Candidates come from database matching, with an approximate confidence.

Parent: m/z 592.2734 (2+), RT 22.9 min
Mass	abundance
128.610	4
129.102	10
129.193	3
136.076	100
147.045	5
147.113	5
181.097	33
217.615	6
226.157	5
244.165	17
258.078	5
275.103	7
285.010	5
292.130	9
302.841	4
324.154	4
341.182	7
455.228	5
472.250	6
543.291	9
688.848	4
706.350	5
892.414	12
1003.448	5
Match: YQGEYANNPK, confident, 99%
Formula: C52H74N14O18
Theoretical neutral mass: 1182.5306 Da
Intensity explained: 73%
Backbone bonds with an ion: 6 of 9
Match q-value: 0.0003
Observed mass: 1182.532 Da
Fragment assignments: 136.076 -> imm(Y), 244.165 -> y2, 892.414 -> y8, 129.102 -> y1-18, 292.130 -> b2, 543.291 -> y5, 341.182 -> y3-17, 275.103 -> b2-17, 472.250 -> y4, 706.350 -> y6, 455.228 -> y4-17, 1003.448 -> y9-17, 147.113 -> y1, 226.157 -> y2-18

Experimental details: Recorded for this sample: material: conidial surface peptides (trypsin shaving); medium: potato dextrose agar. Enzyme used for proteolysis: trypsin. The experiment used Q Exactive HF as its mass spectrometer.